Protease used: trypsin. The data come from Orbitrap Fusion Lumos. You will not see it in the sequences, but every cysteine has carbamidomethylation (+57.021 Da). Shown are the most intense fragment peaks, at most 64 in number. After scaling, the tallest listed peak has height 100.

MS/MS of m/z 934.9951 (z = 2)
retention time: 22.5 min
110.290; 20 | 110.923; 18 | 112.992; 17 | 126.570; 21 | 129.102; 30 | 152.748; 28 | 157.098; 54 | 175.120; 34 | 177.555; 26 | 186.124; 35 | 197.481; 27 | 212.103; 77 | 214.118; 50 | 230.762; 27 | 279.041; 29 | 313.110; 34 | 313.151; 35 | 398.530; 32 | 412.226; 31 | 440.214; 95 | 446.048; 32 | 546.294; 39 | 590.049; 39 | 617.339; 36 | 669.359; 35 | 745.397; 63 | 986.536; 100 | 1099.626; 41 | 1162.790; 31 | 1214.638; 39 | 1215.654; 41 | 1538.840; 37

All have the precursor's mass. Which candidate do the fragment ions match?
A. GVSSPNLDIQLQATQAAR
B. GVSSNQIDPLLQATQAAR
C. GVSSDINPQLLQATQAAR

Pick A, GVSSPNLDIQLQATQAAR. Matched fragment ions of the b and y series: 9 for A, 6 for B and 7 for C.

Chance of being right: 99%
What each peak is:
129.102,a2
157.098,b2
175.120,y1
212.103,int PN
313.151,b4-H2O
440.214,int PNLD
546.294,y5
617.339,y6
745.397,y7
986.536,y9
1099.626,y10
1214.638,y11
1538.840,y14